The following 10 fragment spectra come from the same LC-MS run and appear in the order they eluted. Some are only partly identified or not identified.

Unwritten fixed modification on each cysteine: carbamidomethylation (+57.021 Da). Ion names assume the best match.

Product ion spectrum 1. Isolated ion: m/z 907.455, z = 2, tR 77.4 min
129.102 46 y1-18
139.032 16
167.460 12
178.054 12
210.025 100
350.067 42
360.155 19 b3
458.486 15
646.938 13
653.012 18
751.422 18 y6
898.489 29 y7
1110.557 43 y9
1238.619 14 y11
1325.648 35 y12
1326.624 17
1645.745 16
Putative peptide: MDIKSGAPDFPSTYRK via the M+1 peak
ID confidence: 90%

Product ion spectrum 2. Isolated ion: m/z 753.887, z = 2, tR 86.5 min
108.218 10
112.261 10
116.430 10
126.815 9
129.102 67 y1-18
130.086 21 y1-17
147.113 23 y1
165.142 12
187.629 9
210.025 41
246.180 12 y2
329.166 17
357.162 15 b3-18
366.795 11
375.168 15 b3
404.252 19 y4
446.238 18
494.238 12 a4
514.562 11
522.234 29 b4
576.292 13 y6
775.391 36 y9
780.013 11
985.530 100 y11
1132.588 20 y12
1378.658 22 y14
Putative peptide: KMDFPIGAAGN[Deamidated]ASVK
ID confidence: 98%

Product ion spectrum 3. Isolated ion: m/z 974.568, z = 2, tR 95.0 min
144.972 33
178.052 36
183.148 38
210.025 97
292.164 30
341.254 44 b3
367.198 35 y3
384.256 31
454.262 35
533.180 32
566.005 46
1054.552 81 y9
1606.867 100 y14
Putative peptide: KLVPVKEVPLNVYTYGK via the M+1 peak
ID confidence: 60%

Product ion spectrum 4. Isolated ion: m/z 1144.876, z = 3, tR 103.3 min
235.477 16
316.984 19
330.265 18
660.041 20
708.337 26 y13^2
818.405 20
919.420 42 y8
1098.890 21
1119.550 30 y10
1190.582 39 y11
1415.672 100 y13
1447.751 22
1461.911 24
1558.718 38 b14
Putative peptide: AIAKHNSDALDCYVWSNAPQATVSNNVDNTR via the M+1 peak
ID confidence: 60%

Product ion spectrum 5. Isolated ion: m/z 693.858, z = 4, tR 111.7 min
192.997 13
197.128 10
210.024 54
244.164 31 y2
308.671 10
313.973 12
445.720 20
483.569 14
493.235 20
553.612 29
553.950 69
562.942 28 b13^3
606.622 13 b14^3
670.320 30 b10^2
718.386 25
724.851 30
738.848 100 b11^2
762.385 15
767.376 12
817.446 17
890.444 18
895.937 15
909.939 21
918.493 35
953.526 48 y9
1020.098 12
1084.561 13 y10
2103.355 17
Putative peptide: IRDMHREWSQHPLMPVLGDVEPK via the M+2 peak
ID confidence: 60%

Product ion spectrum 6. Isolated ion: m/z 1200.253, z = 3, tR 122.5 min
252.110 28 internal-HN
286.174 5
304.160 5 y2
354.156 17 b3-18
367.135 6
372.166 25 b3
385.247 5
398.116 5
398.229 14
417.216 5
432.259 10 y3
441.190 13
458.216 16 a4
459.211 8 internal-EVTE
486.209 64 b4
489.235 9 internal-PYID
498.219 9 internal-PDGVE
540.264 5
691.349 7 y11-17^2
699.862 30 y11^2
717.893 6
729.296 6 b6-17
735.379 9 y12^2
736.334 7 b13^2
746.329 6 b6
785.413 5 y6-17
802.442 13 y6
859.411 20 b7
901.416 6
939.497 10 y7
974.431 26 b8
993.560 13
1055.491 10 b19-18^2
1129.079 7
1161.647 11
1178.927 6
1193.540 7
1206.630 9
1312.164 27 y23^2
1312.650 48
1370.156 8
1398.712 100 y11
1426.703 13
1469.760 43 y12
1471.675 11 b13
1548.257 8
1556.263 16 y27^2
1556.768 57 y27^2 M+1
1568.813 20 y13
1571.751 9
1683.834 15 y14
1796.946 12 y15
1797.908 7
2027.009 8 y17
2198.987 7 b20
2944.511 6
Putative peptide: FSHNPYIDPDGVEVTELDVAPFNTHEQIKER via the M+2 peak
ID confidence: 99%

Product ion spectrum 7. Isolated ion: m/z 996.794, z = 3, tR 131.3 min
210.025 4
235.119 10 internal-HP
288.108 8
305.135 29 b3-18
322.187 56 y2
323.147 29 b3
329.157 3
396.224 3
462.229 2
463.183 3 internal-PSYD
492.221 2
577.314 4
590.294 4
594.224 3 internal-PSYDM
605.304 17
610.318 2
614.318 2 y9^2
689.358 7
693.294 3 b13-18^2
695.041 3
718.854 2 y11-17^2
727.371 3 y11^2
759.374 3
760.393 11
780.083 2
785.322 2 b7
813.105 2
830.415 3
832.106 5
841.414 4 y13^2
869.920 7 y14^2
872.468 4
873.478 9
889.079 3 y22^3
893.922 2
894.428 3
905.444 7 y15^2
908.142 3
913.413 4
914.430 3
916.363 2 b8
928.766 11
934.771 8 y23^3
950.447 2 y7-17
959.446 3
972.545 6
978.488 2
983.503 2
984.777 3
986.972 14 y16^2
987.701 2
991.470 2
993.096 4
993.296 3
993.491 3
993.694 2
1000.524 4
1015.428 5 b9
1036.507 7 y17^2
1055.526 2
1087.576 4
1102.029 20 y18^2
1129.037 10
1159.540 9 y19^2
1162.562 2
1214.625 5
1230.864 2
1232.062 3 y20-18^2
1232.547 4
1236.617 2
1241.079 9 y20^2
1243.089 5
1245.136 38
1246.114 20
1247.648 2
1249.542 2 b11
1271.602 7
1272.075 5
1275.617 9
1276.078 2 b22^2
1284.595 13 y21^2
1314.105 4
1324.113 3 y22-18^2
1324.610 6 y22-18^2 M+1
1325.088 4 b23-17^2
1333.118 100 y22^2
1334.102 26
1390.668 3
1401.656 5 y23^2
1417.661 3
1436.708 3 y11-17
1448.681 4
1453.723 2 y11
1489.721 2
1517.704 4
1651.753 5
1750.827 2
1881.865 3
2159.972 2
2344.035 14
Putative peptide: GQHPSYDMVYAGPMPEIFPNRYDFR via the M+1 peak
ID confidence: 99%

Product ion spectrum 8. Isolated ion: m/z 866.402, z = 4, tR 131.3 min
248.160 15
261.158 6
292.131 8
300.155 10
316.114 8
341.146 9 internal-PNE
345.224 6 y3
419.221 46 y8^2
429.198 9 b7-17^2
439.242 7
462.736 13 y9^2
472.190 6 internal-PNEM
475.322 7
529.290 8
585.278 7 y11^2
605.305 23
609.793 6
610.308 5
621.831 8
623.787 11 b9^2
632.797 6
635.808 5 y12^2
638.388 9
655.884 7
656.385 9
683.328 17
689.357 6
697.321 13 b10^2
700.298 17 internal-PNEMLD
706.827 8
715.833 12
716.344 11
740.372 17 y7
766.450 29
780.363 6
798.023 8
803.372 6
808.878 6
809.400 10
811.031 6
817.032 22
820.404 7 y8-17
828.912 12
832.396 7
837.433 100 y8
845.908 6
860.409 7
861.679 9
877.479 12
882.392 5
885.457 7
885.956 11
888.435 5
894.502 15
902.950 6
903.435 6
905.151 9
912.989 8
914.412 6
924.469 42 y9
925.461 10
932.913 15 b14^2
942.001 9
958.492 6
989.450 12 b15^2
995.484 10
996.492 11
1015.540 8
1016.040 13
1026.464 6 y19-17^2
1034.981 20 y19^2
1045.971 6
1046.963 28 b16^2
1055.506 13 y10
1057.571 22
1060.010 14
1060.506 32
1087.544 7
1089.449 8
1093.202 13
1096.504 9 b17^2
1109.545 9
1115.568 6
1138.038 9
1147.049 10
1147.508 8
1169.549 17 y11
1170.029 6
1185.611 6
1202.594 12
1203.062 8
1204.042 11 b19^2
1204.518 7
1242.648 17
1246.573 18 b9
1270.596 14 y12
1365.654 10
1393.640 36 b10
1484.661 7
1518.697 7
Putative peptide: AMEKEREWWFPNEMLDVTNMSPGSNHGLR via the M+1 peak
ID confidence: 90%

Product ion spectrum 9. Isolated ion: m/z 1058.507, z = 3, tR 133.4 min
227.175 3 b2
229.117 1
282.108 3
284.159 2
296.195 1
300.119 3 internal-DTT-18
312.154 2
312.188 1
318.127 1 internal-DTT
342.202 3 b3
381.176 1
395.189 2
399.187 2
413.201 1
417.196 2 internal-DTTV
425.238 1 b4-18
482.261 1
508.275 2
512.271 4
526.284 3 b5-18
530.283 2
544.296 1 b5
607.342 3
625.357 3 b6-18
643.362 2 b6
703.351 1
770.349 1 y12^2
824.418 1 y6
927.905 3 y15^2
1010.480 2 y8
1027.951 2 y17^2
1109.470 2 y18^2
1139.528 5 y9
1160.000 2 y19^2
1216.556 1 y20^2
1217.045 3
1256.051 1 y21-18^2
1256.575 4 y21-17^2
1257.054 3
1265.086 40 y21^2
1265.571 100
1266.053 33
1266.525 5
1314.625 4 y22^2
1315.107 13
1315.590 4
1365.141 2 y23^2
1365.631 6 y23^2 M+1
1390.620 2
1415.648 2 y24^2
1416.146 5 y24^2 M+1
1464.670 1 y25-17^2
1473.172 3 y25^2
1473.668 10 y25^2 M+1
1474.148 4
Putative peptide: LLDTTVPLTYAEGEEVWDEGEYAQMRR via the M+2 peak
ID confidence: 99%

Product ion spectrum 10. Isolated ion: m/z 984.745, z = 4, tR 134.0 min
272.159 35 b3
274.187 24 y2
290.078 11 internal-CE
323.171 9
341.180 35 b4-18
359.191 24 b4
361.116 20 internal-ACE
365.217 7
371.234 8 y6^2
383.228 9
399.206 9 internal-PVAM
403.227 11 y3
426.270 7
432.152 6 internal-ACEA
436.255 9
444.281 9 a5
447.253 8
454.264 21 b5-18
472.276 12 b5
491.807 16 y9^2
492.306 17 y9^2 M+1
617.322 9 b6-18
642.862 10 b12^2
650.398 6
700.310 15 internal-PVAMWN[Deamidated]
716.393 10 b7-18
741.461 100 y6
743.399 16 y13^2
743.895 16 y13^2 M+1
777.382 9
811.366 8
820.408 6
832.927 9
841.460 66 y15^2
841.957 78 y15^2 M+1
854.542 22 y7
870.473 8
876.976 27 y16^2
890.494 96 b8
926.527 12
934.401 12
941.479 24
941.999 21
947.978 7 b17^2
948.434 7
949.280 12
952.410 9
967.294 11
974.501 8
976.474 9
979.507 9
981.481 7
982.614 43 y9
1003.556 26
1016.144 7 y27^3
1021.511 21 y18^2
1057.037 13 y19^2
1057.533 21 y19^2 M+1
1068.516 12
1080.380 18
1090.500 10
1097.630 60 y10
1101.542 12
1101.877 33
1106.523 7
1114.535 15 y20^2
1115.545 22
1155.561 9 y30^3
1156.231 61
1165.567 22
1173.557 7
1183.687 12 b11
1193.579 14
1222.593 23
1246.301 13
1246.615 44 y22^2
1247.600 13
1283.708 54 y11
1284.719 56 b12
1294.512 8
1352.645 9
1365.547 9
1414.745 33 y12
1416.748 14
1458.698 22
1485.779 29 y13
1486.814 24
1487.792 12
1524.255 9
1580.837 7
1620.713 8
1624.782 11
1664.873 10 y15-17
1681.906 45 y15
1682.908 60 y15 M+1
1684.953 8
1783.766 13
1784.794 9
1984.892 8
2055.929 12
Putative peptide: SLASLYVRPPVTCYTDACEAPVAMWN[Deamidated]GAIPLKEVR
ID confidence: 99%

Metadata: The study covers Leishmania tarentolae and Trypanosoma cruzi cruzi. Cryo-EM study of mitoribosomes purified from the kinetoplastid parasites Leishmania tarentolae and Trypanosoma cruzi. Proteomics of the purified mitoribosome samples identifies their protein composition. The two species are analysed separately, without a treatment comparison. Proteins precipitated in cold ammonium acetate/methanol, digested with trypsin, analysed by nanoLC-MS/MS on a Q Exactive Plus with EASY-nanoLC 1000, label-free. The proteins had been digested by trypsin.